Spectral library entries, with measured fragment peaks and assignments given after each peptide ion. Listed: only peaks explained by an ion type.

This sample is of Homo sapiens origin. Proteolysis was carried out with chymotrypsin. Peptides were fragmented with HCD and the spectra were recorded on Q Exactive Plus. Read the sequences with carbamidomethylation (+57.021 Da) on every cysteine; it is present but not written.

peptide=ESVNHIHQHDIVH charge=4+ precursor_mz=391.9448
101.071 6 Q immonium
102.055 8 a1
110.071 88 H immonium
156.076 100 y1
159.112 29 int(SV-CO)
169.096 4 int(SV-H2O)
187.107 4 int(SV)
199.071 8 b2-H2O
223.155 5 int(HI-CO)
237.134 3 y2-H2O
251.150 7 int(HI)
252.108 15 int(NH)
253.091 4 int(HD)
255.144 16 y2
266.124 4 int(HQ)
310.660 11 y5 2+
359.684 3 y12 4+
365.193 7 int(NHI)
365.685 8 y6-H2O 2+
366.177 14 y6-NH3 2+
368.230 5 y3
379.196 16 y9 3+
387.442 4 precursor-H2O 4+
417.210 35 y10 3+
443.218 12 y7 2+
450.232 10 y11 3+
465.244 7 y4-H2O
479.243 8 y12 3+
483.256 12 y4
499.760 12 y8 2+
502.250 4 int(NHIH)
568.291 6 y9 2+
590.265 4 b10-H2O 2+
616.799 4 y10-NH3 2+
620.314 10 y5
625.312 9 y10 2+
730.362 5 y6-H2O
731.352 4 y6-NH3
885.428 4 y7
Confidence: secure

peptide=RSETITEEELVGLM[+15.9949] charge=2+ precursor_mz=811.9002
102.055 3 E immonium
143.118 2 int(GL-CO)
166.053 100 y1
171.113 2 int(GL)
215.138 2 y2-CH4SO
259.092 3 int(EE)
270.180 3 int(LVG)
272.160 2 y3-CH4SO
279.137 17 y2
318.147 2 y3-H2O
336.158 31 y3
373.183 2 b3
435.226 13 y4
473.727 4 b8 2+
489.186 1 int(TEEE)
529.241 2 b9-H2O 2+
538.247 10 b9 2+
548.311 3 y5
559.318 2 a5
585.784 2 b10-H2O 2+
587.314 8 b5
594.791 5 b10 2+
644.323 2 b11 2+
688.359 4 b6
802.888 1 precursor-H2O 2+
817.404 7 b7
946.444 9 b8
1047.487 2 a9
1057.468 1 b9-H2O
1058.461 1 b9-NH3
1075.488 32 b9
1160.576 5 a10
1170.560 2 b10-H2O
1171.537 1 b10-NH3
1188.572 27 b10
1259.647 19 a11
1270.615 1 b11-NH3
1287.641 43 b11
1344.662 23 b12
1429.750 5 a13
1457.746 9 b13
Confidence: secure

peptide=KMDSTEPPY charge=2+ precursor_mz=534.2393
102.055 4 E immonium
104.053 2 M immonium
136.076 5 Y immonium
167.118 3 int(PP-CO)
182.081 4 y1
195.113 8 int(PP)
227.103 2 int(EP)
231.097 2 int(TE)
260.141 2 b2
279.133 94 y2
337.644 2 b6-H2O 2+
375.170 5 b3
376.186 100 y3
433.155 4 int(DSTE)
444.194 2 b4-H2O
462.200 2 b4
545.238 4 b5-H2O
563.252 4 b5
664.301 4 a6
674.278 12 b6-H2O
692.291 56 b6
789.342 15 b7
Confidence: secure